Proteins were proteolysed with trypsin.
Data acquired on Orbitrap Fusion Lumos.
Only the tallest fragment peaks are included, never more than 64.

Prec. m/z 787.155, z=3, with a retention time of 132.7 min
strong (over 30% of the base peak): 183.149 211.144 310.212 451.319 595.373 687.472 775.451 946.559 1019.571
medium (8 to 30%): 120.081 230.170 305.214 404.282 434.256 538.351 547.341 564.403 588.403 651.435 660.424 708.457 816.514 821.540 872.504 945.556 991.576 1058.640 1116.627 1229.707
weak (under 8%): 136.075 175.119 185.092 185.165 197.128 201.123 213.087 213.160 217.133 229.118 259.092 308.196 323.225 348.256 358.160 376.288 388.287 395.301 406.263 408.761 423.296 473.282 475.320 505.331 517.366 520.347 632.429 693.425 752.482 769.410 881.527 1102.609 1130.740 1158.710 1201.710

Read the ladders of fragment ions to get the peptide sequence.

Precursor neutral mass is 2358.443 Da (m/z 787.155, charge state 3+).

y series from the C-terminal end, starting value H2O + H+ (19.018):
y1 451.319: +432.301 = K(+304.21)
y2 538.351: +87.032 = S
y3 595.373: +57.022 = G
y4 708.457: +113.084 = L/I
y5 821.540: +113.083 = L/I
y(n) 1130.740: +309.200 = a stretch of undetermined residues
Spacing between the final y ion and MH+: 1228.71 = a stretch of undetermined residues

b series (read from the N-terminus; start 1.007, a proton):
b1 434.256: +433.249 = E with the terminal +304.21
b2 547.341: +113.085 = L/I
b3 660.424: +113.083 = L/I
b4 775.451: +115.027 = D
b5 872.504: +97.053 = P
b6 1019.571: +147.067 = F
b7 1116.627: +97.056 = P
b8 1229.707: +113.080 = L/I

Together the steps give (+304.21)-ELLDPFPL<gap 309.200>LLGSK(+304.21), with each open stretch written as its mass. Any L could be I.

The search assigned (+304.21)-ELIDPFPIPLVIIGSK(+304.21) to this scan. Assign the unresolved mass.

PLV accounts for the 309.200 gap (calc. 309.205).
Total: 2358.442 Da calculated, 2358.443 Da from the precursor.

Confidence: 0.99
Assigned peaks:
- y1, 451.319
- y2, 538.351
- y3, 595.373
- y4, 708.457
- y5, 821.540
- y8, 1130.740
- b1, 434.256
- b2, 547.341
- b3, 660.424
- b4, 775.451
- b5, 872.504
- b6, 1019.571
- b7, 1116.627
- b8, 1229.707
- a1, 406.263
- a3, 632.429
- a6, 991.576
- a8, 1201.710
- internal-PI-CO, 183.149
- internal-DP-CO, 185.092
- internal-LV-CO, 185.165
- internal-ID-CO, 201.123
- internal-PI, 211.144
- internal-DP, 213.087
- internal-LV, 213.160
- internal-ID, 229.118
- internal-PIP, 308.196
- internal-PLV, 310.212
- internal-IPLV, 423.296
- internal-PIPLV, 520.347
- immonium F, 120.081
- tag ion, 305.214
Probably co-isolated: (+304.21)-VAIVEELVVGYETSLK(+304.21) [z=3] - b2 475.320, y2 564.403, b3 588.403, y3 651.435, b4 687.472, y4 752.482, b5 816.514, y5 881.527, b6 945.556, b7 1058.640